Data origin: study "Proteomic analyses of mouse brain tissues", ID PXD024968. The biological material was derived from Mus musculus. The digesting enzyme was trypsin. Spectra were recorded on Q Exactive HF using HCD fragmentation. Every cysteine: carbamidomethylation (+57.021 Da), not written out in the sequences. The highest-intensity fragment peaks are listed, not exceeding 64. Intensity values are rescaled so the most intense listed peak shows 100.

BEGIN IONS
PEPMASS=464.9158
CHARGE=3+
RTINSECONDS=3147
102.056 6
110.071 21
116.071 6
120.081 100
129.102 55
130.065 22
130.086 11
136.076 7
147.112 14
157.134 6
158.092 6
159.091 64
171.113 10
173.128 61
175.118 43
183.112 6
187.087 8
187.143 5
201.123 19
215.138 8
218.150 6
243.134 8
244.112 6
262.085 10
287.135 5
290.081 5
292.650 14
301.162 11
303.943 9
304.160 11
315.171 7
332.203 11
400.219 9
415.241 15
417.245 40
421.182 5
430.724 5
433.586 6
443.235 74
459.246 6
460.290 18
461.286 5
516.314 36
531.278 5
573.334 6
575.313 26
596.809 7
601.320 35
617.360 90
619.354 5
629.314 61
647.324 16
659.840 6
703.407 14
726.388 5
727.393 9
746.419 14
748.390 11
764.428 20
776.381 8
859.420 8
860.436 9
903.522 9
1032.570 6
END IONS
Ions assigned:
y1 +R 175.118
y2 +E 304.160
y3 +L 417.245
y4 +V 516.314
y5 +T 617.360
y6 +F 764.428
b3^2 +RTG 158.092
b4 +Q 443.235
b5 +W 629.314
b6 +F 776.381
y2-17 287.135
y3-17 400.219
y6-18 746.419
y8-17^2 531.278
b7-18 859.420
a4 415.241
a5 601.320
a6 748.390
precursor-17^3 459.246
int(TV-28) 173.128
int(TV-18) 183.112
int(TV) 201.123
int(LE-28) 215.138
int(LE) 243.134
immonium E 102.056
immonium F 120.081
immonium W 159.091
Leading candidate: RTGQWFTVLER (firm)
Formula: C63H97N19O17 | Error: -3.9 ppm | Matched intensity: 66% | Bond coverage: 8 of 10 | Protein: Myosin-binding protein H (Mybph, P70402) | Position in protein: 315-325 | Organism: Mus musculus | Observed mass: 1391.726 Da | Residues whose order the peaks leave open: R1-G3